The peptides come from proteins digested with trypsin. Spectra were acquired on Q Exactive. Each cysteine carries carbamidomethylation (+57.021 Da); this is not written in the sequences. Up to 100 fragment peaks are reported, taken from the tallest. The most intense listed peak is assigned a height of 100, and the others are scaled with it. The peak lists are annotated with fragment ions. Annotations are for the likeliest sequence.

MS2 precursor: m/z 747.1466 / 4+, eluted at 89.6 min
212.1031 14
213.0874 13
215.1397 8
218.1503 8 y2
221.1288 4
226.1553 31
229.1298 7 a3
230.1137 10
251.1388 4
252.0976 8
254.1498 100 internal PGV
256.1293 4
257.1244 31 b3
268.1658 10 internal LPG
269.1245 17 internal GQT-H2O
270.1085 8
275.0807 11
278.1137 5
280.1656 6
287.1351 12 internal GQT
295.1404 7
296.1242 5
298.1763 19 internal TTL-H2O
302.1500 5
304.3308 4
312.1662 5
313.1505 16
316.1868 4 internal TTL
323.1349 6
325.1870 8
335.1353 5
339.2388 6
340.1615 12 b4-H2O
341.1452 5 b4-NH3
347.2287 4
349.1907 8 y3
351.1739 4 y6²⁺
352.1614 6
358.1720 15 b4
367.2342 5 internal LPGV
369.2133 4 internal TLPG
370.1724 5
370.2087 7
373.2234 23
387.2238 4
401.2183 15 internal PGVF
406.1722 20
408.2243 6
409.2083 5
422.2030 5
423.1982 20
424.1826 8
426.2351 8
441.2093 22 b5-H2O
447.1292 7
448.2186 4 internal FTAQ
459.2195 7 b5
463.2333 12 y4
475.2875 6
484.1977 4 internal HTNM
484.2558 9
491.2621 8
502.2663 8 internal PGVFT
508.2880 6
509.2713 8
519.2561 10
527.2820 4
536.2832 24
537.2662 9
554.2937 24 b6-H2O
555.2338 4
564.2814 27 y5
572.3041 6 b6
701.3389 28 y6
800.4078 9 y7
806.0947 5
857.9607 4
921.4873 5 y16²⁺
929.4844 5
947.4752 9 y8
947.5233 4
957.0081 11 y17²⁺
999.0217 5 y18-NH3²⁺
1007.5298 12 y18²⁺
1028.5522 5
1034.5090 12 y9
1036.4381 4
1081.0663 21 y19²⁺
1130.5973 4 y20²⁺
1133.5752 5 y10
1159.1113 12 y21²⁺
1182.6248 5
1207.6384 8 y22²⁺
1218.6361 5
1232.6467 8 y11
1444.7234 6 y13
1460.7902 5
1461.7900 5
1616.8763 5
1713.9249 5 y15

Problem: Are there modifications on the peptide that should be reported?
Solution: No, nothing to report.

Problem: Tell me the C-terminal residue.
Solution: K = lysine.

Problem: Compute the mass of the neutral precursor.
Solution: Computed: 2984.557 Da. Method: (m/z − 1.00728) × 4.

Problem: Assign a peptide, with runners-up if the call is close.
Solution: AGQTTLPGVFTAQIRPDVVSFVHTNMAK
Match confidence: 99%

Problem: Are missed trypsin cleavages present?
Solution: There are none.

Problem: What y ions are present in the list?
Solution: y2, y3, y4, y5, y6, y7, y8, y9, y10, y11, y13, y15, y16, y17, y18, y19, y20, y21 and y22.

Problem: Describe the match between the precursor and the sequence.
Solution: The m/z should be 747.1458 in theory, so the error is +1.0 ppm.

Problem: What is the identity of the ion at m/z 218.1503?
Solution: The signal at m/z 218.1503 is annotated y2: the last 2 residues (AK), charge 1+.